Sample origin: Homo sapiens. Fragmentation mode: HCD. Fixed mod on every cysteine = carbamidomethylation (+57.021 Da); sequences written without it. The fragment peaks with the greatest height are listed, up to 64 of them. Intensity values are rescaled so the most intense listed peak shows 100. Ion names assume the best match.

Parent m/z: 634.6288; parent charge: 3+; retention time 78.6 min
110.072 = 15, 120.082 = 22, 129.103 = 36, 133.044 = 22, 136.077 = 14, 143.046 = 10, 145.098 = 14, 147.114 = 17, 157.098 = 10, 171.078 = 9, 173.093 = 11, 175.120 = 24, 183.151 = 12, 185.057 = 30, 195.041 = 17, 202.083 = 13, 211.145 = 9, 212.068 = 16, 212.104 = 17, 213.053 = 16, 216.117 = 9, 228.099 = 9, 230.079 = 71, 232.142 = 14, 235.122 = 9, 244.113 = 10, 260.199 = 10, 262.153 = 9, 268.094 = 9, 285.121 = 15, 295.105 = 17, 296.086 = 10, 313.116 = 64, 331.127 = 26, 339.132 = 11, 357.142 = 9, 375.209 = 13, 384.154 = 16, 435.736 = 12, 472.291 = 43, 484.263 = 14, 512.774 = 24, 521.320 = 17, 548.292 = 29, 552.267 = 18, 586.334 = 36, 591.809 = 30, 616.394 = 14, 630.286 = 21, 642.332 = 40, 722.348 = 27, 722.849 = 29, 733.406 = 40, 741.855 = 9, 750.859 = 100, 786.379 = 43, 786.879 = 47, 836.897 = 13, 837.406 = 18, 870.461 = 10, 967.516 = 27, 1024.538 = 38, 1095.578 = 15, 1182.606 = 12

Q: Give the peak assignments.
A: 110.072 -> Imm-H, 120.082 -> Imm-F, 133.044 -> Imm-C(cam), 145.098 -> internal-TA-CO, 173.093 -> internal-TA, 175.120 -> y1, 183.151 -> internal-PL-CO, 202.083 -> a2, 211.145 -> internal-PL, 212.068 -> b2-H2O, 212.104 -> internal-NP, 213.053 -> b2-NH3, 230.079 -> b2, 235.122 -> internal-PH, 262.153 -> y2, 313.116 -> b3-H2O, 331.127 -> b3, 384.154 -> b4-H2O, 435.736 -> y7++, 472.291 -> y4, 484.263 -> y8++, 512.774 -> y9++, 548.292 -> y10++, 586.334 -> y5, 591.809 -> y11++, 642.332 -> y12++, 722.348 -> y13++, 722.849 -> y13++ M+1, 733.406 -> y6, 741.855 -> y14-H2O++, 750.859 -> y14++, 786.379 -> y15++, 786.879 -> y15++ M+1, 836.897 -> y16++, 837.406 -> y16++ M+1, 870.461 -> y7, 967.516 -> y8, 1024.538 -> y9, 1095.578 -> y10, 1182.606 -> y11

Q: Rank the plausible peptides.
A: DNTAGCTSAGPHFNPLSR
Conf.: 99%
Competing matches: nothing close

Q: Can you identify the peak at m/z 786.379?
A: The ion observed at m/z 786.379 is y15++. It represents the last 15 residues (AGCTSAGPHFNPLSR), charge 2+.

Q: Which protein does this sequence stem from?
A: Superoxide dismutase [Cu-Zn] (SOD1, P00441), residues 53 to 70.